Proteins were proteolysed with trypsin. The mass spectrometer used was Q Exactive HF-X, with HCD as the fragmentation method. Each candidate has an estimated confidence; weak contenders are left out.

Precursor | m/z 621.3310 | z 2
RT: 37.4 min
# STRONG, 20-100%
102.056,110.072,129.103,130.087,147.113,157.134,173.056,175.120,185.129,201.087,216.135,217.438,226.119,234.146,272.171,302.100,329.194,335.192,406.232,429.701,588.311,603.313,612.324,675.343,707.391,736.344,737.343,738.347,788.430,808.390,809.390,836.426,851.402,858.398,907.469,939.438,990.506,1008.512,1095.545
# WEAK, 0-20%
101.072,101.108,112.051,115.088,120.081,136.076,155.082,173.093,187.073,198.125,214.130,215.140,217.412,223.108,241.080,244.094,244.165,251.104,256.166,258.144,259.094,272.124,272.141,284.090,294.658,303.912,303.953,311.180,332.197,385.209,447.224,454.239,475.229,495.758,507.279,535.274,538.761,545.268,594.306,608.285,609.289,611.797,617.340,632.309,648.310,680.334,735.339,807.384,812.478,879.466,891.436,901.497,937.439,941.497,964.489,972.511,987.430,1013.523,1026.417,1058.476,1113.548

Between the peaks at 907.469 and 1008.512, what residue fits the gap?
A residue mass of 101.048, that of threonine (T), matches the observed gap of 101.043.

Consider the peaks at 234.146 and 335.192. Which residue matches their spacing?
Gap 101.046: threonine (T), residue mass 101.048.

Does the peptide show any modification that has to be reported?
None to report.

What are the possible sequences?
RGPPGLEEATSK 0.99

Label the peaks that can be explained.
y1 +K (147.11) | y2 +S (234.15) | y3 +T (335.19) | y4 +A (406.23) | y5 +E (535.27) | b2 +RG (214.13) | b3 +P (311.18) | b7 (707.39) | b8 +E (836.43) | b9 +A (907.47) | b9²⁺ (454.24) | b10 +T (1008.51) | b11 +S (1095.55) | y1-H2O (129.10) | y1-NH3 (130.09) | y2-H2O (216.14) | b10-H2O (990.51) | b10-H2O²⁺ (495.76) | a9 (879.47) | p-H2O²⁺ (612.32) | imm K (101.11) | imm E (102.06)
Likely also present: AIAEPESPGESR (2+), giving y1 (175.12) | b2 (185.13) | b3 (256.17) | b4 (385.21) | y5 (545.27) | y8 (858.40) | y10 (1058.48)